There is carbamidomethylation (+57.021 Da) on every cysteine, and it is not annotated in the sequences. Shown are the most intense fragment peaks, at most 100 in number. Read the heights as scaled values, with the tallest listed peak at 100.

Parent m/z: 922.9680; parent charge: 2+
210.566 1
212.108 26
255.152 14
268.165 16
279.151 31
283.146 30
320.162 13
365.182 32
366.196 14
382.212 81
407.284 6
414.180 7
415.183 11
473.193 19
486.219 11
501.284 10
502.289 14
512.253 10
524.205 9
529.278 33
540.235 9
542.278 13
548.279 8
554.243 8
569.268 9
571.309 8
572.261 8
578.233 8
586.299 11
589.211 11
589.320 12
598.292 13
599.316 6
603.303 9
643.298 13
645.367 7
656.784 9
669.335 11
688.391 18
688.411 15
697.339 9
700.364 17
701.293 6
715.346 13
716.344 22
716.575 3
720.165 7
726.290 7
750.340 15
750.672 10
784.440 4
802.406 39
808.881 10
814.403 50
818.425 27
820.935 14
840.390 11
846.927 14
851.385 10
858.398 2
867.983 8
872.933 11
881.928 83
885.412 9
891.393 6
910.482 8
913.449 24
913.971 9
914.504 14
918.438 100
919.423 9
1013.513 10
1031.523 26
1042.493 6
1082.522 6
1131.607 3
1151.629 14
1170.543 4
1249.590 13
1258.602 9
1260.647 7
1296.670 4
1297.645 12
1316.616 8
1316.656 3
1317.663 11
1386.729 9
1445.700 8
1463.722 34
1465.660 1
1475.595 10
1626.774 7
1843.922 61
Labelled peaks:
| m/z | ion |
|---|---|
| 268.17 | int PAV |
| 365.18 | b4-NH3 |
| 382.21 | b4 |
| 501.28 | a5 |
| 512.25 | b5-NH3 |
| 529.28 | b5 |
| 569.27 | b6-NH3 |
| 571.31 | y5-H2O |
| 586.30 | b6 |
| 589.32 | y5 |
| 688.39 | y6 |
| 697.34 | b7-H2O |
| 715.35 | b7 |
| 814.40 | b8 |
| 910.48 | b9-NH3 |
| 913.97 | parent-H2O(2+) |
| 918.44 | y8 |
| 1013.51 | y9-H2O |
| 1031.52 | y9 |
| 1316.66 | y12 |
| 1445.70 | y13-H2O |
| 1463.72 | y13 |
Rank 1: NPAVFGEVLN[Deamidated]DVEELAK [0.95]
Molecular formula: C82H129N19O29
Calculated monoisotopic mass: 1843.9204 Da
Stretches of unproven order: N1-V4, N10-D11, E13-K17

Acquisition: Enzyme: trypsin. The instrument used was Q Exactive.